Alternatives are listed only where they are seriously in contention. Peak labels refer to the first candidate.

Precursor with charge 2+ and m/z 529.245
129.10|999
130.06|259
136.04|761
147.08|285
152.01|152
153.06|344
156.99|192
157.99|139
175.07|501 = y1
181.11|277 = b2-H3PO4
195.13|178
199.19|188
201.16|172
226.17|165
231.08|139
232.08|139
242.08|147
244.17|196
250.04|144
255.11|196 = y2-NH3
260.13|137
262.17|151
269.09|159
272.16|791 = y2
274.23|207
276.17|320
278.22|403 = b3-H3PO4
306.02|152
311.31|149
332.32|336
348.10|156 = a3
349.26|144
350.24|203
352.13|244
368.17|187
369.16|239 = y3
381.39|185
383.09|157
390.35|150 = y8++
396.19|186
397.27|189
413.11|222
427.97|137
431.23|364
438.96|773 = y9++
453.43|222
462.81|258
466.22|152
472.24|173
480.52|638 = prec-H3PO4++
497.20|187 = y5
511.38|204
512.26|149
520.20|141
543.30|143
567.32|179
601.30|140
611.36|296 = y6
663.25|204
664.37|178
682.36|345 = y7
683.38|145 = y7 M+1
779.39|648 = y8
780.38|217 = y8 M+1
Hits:
* T[Phospho]PPANGAPPR 99%
PTMs: phosphorylation on T1
From protein: Proline-rich transmembrane protein 2 (Prrt2, E9PUL5)
Protein positions: 214-223
Species: Mus musculus
Observed mass: 1056.475 Da

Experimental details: The sample under study is from Mus musculus. Instrument | Orbitrap Fusion Lumos. The fragment scans are low resolution (about ±0.5 m/z).